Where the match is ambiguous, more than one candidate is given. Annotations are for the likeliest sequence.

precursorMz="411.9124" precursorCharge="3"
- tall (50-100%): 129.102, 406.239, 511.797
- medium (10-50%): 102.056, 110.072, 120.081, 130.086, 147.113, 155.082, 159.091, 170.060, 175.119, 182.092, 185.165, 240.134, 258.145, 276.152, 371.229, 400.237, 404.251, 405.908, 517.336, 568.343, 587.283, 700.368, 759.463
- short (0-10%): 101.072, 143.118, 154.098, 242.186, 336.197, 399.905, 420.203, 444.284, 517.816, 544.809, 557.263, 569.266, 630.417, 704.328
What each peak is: y1 +K at 147.113, y3 +KE at 404.251, y4 +L at 517.336, y5 +L at 630.417, y6 +E at 759.463, y7^2 +K at 444.284, y8^2 +F at 517.816, y1-18 at 129.102, y1-17 at 130.086, y2-18 at 258.145, y6-18^2 at 371.229, b2-18 at 182.092, b5-17 at 587.283, b6-17 at 700.368, a1 at 101.072, parent-18^3 at 405.908, parent-17^3 at 406.239, LK internal at 242.186, E immonium at 102.056, F immonium at 120.081
Candidate sequences:
1. QAFKELLKEK: high
Chemical formula: C57H96N14O16
Calculated mass: 1232.7129 Da
Explained intensity: 62%
Backbone bonds with an ion: 7 of 9
Taxon: Homo sapiens
Precursor neutral mass: 1232.715 Da

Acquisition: Source organism: Homo sapiens. Experimental condition: strain: HCC1937; material: cells; extract: HLA class I bound peptides (immunoprecipitation); method: Q Exactive. These are HCD spectra.